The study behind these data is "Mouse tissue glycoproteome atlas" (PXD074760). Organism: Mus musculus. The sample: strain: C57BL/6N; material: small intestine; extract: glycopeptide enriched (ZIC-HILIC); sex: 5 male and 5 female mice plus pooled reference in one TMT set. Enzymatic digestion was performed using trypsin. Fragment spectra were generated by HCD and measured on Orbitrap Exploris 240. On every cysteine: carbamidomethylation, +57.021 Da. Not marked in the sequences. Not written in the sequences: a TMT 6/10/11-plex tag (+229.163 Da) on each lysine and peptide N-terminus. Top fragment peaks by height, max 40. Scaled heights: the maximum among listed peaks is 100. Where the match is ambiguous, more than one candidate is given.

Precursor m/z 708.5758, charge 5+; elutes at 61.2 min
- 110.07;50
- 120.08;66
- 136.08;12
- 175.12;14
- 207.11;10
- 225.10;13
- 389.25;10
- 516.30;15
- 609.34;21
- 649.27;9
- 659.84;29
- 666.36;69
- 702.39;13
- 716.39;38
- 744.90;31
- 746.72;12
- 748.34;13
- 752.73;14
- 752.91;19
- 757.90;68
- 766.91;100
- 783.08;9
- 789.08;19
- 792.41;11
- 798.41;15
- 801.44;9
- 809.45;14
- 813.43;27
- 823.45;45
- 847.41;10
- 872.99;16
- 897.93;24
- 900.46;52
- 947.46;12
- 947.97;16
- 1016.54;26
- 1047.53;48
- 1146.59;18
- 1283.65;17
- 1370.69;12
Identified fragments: 175.12: y1 | 389.25: y3 | 609.34: y5 | 666.36: y6 | 813.43: y7 | 900.46: y8 | 1047.53: y9 | 1146.59: y10 | 1283.65: y11 | 1370.69: y12 | 847.41: y15 2+ | 897.93: y16 2+ | 947.46: y17 2+ | 516.30: b3 | 659.84: b10 2+ | 716.39: b11 2+ | 766.91: b12 2+ | 823.45: b13 2+ | 872.99: b14 2+ | 1016.54: b17 2+ | 752.73: b19 3+ | 798.41: b20 3+ | 757.90: b12-H2O 2+ | 225.10: int. HS | 110.07: immonium H | 120.08: immonium F | 136.08: immonium Y | 947.97: y17 2+ 13C
Top candidate: ASQLTSERDTLTIVTADHSHVFSFGGYTLR (0.99)
Mods: only the fixed ones
Molecular formula: C153[13C]4H245N42[15N]O50
Monoisotopic mass: 3537.8055 Da
Backbone bonds with an ion: 18 of 29
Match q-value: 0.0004
Precursor neutral mass: 3537.843 Da
Residues whose order the peaks leave open: A1-Q3, L4-T10, A16-D17, G26-Y27, T28-L29